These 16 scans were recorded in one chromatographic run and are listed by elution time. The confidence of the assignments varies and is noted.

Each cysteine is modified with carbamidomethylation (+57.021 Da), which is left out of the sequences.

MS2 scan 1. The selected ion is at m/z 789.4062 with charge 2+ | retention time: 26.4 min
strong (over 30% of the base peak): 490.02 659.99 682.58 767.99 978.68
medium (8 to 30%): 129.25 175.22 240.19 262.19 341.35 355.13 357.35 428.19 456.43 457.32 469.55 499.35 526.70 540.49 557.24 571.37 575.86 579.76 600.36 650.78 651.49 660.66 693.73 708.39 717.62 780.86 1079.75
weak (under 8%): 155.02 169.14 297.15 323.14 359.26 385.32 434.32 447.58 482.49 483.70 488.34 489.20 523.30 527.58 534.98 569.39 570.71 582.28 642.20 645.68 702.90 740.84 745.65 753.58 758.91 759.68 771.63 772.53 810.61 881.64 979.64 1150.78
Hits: {"[+43.0058]-TDPAATPAQPKPNAR": "probable, 90%"}
Formula: C66H108N22O23
Calculated mass: 1576.7958 Da
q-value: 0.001
Order taken from the database: P10-K11, P12-A14
Peak annotations: 175.22 [y1], 357.35 [b3], 428.19 [b4], 457.32 [y4], 490.02 [y9(2+)], 499.35 [b5], 540.49 [y10(2+)], 575.86 [y11(2+)], 582.28 [b6-18], 600.36 [b6], 659.99 [y13(2+)], 682.58 [y6], 717.62 [y14(2+)], 810.61 [y7], 881.64 [y8], 978.68 [y9], 979.64 [y9+i], 1079.75 [y10], 1150.78 [y11]

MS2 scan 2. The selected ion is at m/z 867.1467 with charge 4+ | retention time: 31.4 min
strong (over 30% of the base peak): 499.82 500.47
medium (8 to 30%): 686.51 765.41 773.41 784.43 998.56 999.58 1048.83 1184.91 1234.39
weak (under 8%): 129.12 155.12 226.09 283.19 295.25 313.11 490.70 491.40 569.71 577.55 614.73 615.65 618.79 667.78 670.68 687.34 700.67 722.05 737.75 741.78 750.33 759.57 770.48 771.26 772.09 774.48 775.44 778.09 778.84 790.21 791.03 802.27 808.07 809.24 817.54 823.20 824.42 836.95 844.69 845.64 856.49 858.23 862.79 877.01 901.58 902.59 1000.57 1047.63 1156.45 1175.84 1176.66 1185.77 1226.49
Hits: {"AGTAGEMQKGDAMKAGEM[+15.9949]GGGSGNTGVPGASPAAEGNK isolated at M+1": "possible, 45%", "AGTAGEM[+15.9949]QKGDAMKAGEMGGGSGNTGVPGASPAAEGNK isolated at M+1": "unlikely, 25%", "AGTAGEMQKGDAM[+15.9949]KAGEMGGGSGNTGVPGASPAAEGNK isolated at M+1": "unlikely, 20%"}
The fragments leave the site open.
Protein: Lipoprotein (KEC54_19145, A0AAX3WDE1)
Peak annotations (top candidate): 129.12 [b2], 499.82 [y11(2+)], 686.51 [y7], 687.34 [y7+i], 773.41 [y8], 774.48 [y8+i], 784.43 [b26-18(3+) or b26-17(3+)], 844.69 [y9], 845.64 [y9+i], 856.49 [b9-18], 901.58 [y10], 902.59 [y10+i], 998.56 [y11], 999.58 [y11+i], 1048.83 [b23(2+)], 1184.91 [b26(2+)], 1234.39 [b27(2+)]

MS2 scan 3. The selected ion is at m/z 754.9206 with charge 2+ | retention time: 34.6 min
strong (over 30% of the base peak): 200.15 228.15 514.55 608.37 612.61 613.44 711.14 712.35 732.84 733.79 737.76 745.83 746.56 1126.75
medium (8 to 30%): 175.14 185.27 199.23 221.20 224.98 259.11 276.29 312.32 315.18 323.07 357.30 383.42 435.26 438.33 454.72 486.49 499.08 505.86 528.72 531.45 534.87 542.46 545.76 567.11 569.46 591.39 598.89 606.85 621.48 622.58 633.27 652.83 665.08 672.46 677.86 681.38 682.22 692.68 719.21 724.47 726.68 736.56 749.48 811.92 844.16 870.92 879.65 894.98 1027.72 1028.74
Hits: {"[+43.0058]-LANAHDFIARLPK": "unlikely, 30%"}
Peak annotations: 567.11 [y5-17], 665.08 [b6], 745.83 [precursor-18(2+)], 746.56 [precursor-17(2+)], 811.92 [b7], 844.16 [y7]

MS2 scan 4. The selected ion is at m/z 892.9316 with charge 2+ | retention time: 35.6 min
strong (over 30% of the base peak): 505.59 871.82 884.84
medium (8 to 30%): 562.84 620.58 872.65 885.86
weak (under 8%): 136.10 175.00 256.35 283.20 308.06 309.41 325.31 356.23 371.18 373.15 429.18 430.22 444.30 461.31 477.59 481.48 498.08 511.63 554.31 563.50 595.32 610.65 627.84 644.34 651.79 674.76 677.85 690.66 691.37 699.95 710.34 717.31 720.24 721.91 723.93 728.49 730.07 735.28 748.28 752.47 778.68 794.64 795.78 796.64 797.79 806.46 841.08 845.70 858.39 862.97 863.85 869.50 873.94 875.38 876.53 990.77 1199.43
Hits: {"[+43.0058]-SAQTDDDGRPLAAAPTR": "likely, 75%"}
Peak annotations: 175.00 [y1], 505.59 [y10(2+)], 562.84 [y11(2+)], 620.58 [y12(2+)], 644.34 [b6-17], 796.64 [y8], 797.79 [y8+i], 884.84 [precursor-17(2+)]

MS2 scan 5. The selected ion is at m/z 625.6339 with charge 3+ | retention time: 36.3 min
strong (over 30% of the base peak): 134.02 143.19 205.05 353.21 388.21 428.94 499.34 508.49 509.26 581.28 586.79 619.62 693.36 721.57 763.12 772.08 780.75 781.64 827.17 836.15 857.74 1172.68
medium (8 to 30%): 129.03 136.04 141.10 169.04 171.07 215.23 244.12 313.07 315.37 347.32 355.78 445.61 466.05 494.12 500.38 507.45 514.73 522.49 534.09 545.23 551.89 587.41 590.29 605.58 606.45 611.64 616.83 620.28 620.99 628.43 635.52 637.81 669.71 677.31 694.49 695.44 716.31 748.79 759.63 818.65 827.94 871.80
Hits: {"GLDQPKPHGLETN[+0.9840]GPQAD": "likely, 75%", "GLDQPKPHGLETNGPQ[+0.9840]AD": "unlikely, 5%"}
The fragments leave the site open.
Peak annotations (top candidate): 134.02 [y1], 143.19 [a2], 171.07 [b2], 205.05 [y2], 466.05 [b9(2+)], 494.12 [b5-17], 522.49 [b10(2+)], 581.28 [b17(3+)], 586.79 [b11(2+)], 619.62 [precursor-18(3+)], 628.43 [b12-18(2+)], 637.81 [b12(2+)], 772.08 [b15(2+)], 836.15 [b16(2+)], 871.80 [b17(2+)], 1172.68 [b11]

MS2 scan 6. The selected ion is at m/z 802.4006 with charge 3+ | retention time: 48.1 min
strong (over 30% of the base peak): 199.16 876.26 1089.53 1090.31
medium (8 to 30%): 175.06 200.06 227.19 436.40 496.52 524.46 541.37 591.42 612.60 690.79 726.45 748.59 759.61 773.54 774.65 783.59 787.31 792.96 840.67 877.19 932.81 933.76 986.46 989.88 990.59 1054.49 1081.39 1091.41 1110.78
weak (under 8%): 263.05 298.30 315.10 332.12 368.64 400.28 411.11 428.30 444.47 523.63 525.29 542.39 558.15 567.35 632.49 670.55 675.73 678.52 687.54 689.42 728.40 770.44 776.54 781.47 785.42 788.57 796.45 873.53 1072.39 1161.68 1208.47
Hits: {"IIAENIANADSTAQTAGGDPYRR isolated at M+1": "probable, 85%", "IIAENIANADSTAQ[+0.9840]TAGGDPYRR": "unlikely, 10%"}
The 1 Da shift has two readings: isotope or deamidation.
Formula: C100H162N32O37
Calculated mass: 2403.1779 Da
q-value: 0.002
Protein: Flagellar basal-body rod protein FlgC (Mchl_2830, B7KPT3)
Order taken from the database: A9-D10, S11-A16, G17-D19, P20-R22
Peak annotations (top candidate): 175.06 [y1], 199.16 [a2], 227.19 [b2], 298.30 [b3], 541.37 [b5], 591.42 [y4], 689.42 [y5-17], 690.79 [y13(2+)], 783.59 [y15(2+)], 792.96 [b16(2+)], 840.67 [y16(2+)], 873.53 [y8-18], 876.26 [y17(2+)], 932.81 [y18(2+)], 989.88 [y19(2+)], 1054.49 [y20(2+)], 1089.53 [y21(2+)]

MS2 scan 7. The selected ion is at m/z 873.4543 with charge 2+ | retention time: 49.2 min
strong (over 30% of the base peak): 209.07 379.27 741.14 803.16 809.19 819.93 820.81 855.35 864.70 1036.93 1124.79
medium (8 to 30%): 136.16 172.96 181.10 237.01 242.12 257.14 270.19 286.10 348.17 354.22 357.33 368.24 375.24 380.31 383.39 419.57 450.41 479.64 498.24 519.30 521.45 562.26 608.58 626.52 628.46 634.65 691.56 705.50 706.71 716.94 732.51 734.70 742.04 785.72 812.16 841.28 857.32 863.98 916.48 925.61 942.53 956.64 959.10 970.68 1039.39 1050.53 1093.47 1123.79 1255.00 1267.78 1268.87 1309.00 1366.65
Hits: {"YTTAGQSPYAAIAFRK isolated at M+1": "confident, 99%"}
Formula: C80H121N21O23
Calculated mass: 1743.8944 Da
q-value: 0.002
Order taken from the database: Y1-T2, T3-G5, P8-A10, F14-K16
Peak annotations: 237.01 [a2], 286.10 [y2-17], 348.17 [b3-18], 450.41 [y3], 521.45 [y4], 562.26 [y10(2+)], 626.52 [y11(2+)], 634.65 [y5], 705.50 [y6], 741.14 [y14(2+)], 863.98 [precursor-18(2+)], 1036.93 [y9], 1093.47 [b11-18], 1123.79 [y10]

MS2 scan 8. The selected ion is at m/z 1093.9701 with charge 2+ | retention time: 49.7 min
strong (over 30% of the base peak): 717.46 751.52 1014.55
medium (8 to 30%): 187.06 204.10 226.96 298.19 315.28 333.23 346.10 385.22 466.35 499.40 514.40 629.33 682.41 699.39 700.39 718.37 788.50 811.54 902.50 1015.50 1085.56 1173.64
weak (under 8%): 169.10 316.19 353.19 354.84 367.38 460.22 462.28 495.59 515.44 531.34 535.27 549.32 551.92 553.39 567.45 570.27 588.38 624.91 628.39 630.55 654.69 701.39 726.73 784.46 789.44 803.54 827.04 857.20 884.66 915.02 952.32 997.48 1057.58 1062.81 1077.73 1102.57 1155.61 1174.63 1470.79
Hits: {"EN[+0.9840]GSAGASQVEAAPEAPASEENA": "probable, 90%"}
Formula: C87H135N25O41
Calculated mass: 2185.9247 Da
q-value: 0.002
Protein: Large ribosomal subunit protein uL3 (rplC, A9W4Q1)
Order taken from the database: E1-A5, G6-A7, S8-Q9, E11-A12, P14-E15, P17-A18, N22-A23
Peak annotations: 204.10 [y2], 315.28 [y3-18], 333.23 [y3], 460.22 [b5], 462.28 [y4], 499.40 [b6-18], 531.34 [y5-18], 549.32 [y5], 570.27 [b7-18], 588.38 [b7], 699.39 [y7-18], 700.39 [y7-17], 701.39 [y7-17+i], 717.46 [y7], 718.37 [y7+i], 788.50 [y8], 789.44 [y8+i], 803.54 [b9], 902.50 [b10], 997.48 [y10-17], 1014.55 [y10], 1015.50 [y10+i], 1102.57 [b12], 1155.61 [b13-18], 1173.64 [b13], 1174.63 [b13+i], 1470.79 [b16]

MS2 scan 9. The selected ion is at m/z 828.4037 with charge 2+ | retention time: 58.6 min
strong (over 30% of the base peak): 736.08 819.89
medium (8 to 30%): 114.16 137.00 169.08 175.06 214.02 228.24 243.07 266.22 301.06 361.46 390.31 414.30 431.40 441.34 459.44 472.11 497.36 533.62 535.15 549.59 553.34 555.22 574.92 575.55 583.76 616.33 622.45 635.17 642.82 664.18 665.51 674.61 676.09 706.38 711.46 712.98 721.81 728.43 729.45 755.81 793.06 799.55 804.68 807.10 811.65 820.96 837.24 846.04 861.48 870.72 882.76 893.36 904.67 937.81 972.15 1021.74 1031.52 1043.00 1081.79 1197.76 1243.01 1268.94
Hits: {"[+43.0058]-GLSSADAEAHVASLER": "probable, 85%"}
Formula: C67H110N22O27
Calculated mass: 1654.7911 Da
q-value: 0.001
Order taken from the database: G1-S4, D6-E8, A12-E15
Peak annotations: 175.06 [y1], 431.40 [a5], 441.34 [b5-18], 459.44 [b5], 575.55 [y5], 635.17 [y12(2+)], 674.61 [y6], 811.65 [y7], 819.89 [precursor-18(2+)], 882.76 [y8], 1081.79 [b11], 1197.76 [y11], 1268.94 [y12]

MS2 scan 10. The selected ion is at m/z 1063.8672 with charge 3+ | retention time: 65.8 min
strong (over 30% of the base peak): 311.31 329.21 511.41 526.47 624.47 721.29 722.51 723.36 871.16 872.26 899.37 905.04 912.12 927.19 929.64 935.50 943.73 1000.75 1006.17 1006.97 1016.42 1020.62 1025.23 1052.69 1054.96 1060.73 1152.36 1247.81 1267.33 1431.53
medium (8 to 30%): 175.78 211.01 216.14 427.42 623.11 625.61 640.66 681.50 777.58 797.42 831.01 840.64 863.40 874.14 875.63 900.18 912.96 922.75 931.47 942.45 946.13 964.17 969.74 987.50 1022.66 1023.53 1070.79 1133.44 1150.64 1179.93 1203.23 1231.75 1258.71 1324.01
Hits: {"[+43.0058]-ATLQSLADLNRANTQTSNPENEAPVHVQK": "unlikely, 25%"}
Peak annotations: 216.14 [b2], 329.21 [b3], 511.41 [y4], 624.47 [y11(2+)], 681.50 [y12(2+)], 912.12 [y25(3+)], 1020.62 [b19(2+)], 1060.73 [y19(2+)], 1070.79 [b10], 1150.64 [y10], 1231.75 [y22(2+)], 1247.81 [y11], 1267.33 [y23(2+)], 1324.01 [y24(2+)], 1431.53 [y26(2+)]

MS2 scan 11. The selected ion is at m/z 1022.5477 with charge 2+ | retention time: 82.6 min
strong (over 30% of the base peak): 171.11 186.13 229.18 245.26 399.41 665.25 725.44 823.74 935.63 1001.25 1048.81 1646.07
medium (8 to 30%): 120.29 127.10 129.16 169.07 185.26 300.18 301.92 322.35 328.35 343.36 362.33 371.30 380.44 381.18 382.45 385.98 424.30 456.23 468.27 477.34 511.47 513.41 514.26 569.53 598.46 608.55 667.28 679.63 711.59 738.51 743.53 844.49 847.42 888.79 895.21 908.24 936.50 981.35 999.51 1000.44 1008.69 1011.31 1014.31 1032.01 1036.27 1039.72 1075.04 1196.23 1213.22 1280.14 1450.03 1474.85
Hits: unknown

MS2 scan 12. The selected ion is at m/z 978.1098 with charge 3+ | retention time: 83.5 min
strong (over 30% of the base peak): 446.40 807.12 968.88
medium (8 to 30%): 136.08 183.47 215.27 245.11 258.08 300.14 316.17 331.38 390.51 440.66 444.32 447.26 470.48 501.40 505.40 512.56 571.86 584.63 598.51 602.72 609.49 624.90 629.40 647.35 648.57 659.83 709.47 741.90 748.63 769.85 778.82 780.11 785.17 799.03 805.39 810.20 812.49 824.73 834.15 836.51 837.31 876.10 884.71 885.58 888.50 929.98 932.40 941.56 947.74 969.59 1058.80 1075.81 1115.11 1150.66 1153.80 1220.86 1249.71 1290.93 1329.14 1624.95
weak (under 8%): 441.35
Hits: {"APTAYMYSTYVAPFAGQTSDEAYPSDK isolated at M+1": "unlikely, 30%"}
Peak annotations: 136.08 [immonium Y], 245.11 [y2-17], 446.40 [y4], 447.26 [y4+i], 609.49 [y5], 807.12 [y15(2+)]

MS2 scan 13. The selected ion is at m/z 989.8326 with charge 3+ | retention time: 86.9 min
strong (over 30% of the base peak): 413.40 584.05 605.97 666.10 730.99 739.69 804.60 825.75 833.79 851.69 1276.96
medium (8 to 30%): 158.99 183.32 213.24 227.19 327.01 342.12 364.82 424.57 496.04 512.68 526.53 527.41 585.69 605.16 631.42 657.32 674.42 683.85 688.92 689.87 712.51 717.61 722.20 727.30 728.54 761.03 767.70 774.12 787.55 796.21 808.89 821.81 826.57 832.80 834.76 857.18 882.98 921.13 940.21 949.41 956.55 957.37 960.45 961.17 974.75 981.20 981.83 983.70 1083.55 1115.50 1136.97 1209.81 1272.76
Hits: {"QGRFDTVPNDAEFIPLPEDPPPVRYP isolated at M+1": "probable, 90%"}
Formula: C136H200N34O41
Calculated mass: 2965.4610 Da
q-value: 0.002
Order taken from the database: Q1-V7, P8-E12, P15-L16, P17-D19, P22-P26
Peak annotations: 364.82 [y6(2+)], 413.40 [y7(2+)], 584.05 [y10(2+)], 631.42 [y5], 666.10 [b12(2+)], 728.54 [y6], 739.69 [b13(2+)], 796.21 [b14(2+)], 804.60 [b7], 825.75 [y7], 826.57 [y7+i], 983.70 [precursor-18(3+)]

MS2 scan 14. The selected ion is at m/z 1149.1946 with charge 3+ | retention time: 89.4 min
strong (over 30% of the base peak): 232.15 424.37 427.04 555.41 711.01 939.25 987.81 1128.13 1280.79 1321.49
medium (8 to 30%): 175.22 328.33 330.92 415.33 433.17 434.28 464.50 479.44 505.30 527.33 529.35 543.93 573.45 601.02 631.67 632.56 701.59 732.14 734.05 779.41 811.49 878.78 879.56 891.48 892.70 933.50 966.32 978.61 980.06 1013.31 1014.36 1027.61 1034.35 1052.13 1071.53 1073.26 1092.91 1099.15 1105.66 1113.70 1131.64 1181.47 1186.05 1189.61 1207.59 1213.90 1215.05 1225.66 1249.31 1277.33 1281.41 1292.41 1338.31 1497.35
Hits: {"PVNLMPVNAADSASLTDESIVGGDGGVDDSGASN[+0.9840]GR": "probable, 90%"}
Formula: C139H225N41O59S
Calculated mass: 3444.5587 Da
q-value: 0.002
Order taken from the database: P1-L4, P6-A13, S14-I20, D24-G26, D28-G31, S33-N34
Peak annotations: 175.22 [y1], 232.15 [y2], 424.37 [b4], 434.28 [y4], 505.30 [y5], 555.41 [b5], 711.01 [y16(2+)], 879.56 [y9], 978.61 [y10], 1105.66 [b11-17], 1189.61 [y13-18], 1207.59 [y13], 1225.66 [b26-18(2+)], 1280.79 [b13], 1321.49 [y15]

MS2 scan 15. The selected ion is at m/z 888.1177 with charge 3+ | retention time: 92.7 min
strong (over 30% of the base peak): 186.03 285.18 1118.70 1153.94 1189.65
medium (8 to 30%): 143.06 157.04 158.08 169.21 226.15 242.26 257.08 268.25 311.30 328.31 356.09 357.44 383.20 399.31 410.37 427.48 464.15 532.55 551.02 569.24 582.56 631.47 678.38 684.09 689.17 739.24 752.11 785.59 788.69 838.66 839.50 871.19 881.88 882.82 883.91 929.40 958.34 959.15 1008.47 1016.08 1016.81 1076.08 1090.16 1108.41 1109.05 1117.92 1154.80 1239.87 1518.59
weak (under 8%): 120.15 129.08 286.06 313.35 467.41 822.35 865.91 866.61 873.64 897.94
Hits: {"NAVAAGFDGVQIHAAN[+0.9840]GYLLDEFIR": "possible, 45%", "NAVAAGFDGVQ[+0.9840]IHAANGYLLDEFIR": "possible, 40%"}
The fragments leave the site open.
Peak annotations (top candidate): 120.15 [immonium F], 157.04 [y1-18], 158.08 [a2 or y1-17], 186.03 [b2], 257.08 [a3], 285.18 [b3], 356.09 [b4], 399.31 [a5], 467.41 [b6-17], 631.47 [b7], 678.38 [y18(3+)], 959.15 [y17(2+)], 1016.81 [y18(2+)], 1090.16 [y19(2+)], 1118.70 [y20(2+)], 1153.94 [y21(2+)], 1189.65 [y22(2+)]

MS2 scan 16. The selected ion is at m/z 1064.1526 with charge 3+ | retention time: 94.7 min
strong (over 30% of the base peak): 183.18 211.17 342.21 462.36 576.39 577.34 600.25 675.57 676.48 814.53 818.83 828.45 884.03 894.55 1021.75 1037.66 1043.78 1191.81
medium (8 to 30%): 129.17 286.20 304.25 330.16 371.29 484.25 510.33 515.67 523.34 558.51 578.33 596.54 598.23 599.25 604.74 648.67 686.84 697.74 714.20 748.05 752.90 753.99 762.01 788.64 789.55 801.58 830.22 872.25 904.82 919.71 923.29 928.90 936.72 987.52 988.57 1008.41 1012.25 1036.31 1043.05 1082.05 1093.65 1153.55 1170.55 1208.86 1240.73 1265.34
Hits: {"DIKEQDVYMGDMPLMTDNGTFIVN[+0.9840]GTER": "likely, 65%", "DIKEQDVYMGDMPLMTDN[+0.9840]GTFIVNGTER": "unlikely, 20%"}
The fragments leave the site open.
Protein: DNA-directed RNA polymerase subunit beta (rpoB, A9W8N8)
Peak annotations (top candidate): 211.17 [b2-18], 304.25 [y2], 462.36 [y4], 577.34 [y5], 578.33 [y5+i], 676.48 [y6], 762.01 [b13(2+)], 789.55 [y7], 818.83 [b14(2+)], 828.45 [b7], 936.72 [y8], 988.57 [y26(3+)], 1037.66 [y9]

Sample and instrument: Species of origin: Methylorubrum extorquens PA1. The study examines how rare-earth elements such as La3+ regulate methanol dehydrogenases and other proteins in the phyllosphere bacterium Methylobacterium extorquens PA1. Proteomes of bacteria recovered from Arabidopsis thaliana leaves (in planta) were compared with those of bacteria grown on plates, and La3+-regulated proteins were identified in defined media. Sample details: strain: PA1; material: bacterial cells. The sample was digested using trypsin. The instrument was Orbitrap Fusion, and the fragmentation method was HCD. Fragment masses are of low resolution, good to about 0.5 m/z.